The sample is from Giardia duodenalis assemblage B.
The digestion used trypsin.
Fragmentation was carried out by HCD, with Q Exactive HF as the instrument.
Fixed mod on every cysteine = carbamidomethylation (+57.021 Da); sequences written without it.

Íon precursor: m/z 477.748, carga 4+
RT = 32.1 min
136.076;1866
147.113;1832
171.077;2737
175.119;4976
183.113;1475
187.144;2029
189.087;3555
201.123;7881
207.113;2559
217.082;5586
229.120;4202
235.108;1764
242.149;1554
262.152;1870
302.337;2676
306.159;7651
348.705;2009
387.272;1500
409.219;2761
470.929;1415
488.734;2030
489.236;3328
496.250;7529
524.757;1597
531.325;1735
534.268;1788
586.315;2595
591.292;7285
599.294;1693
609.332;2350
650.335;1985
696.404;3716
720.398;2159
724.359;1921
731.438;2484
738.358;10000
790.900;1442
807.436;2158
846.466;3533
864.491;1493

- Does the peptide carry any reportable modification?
  No reportable modification.

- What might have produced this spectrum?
  VEVEEGKKDGLDISFSR
Confidence: 99%

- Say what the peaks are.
  a2 201.123
y4 496.250
y1 175.119
b2 229.120
y3 409.219
y5 609.332
b12++ 650.335
y6 724.359
y2 262.152
y14++ 790.900

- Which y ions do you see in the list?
  y1, y2, y3, y4, y5, y6 and y14.

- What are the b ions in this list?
  b2 and b12.

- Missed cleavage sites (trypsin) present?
  Yes, 2: after K7 and K8.

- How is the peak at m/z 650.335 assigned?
  The peak at m/z 650.335 comes from b12++, that is, the first 12 residues (VEVEEGKKDGLD), charge 2+.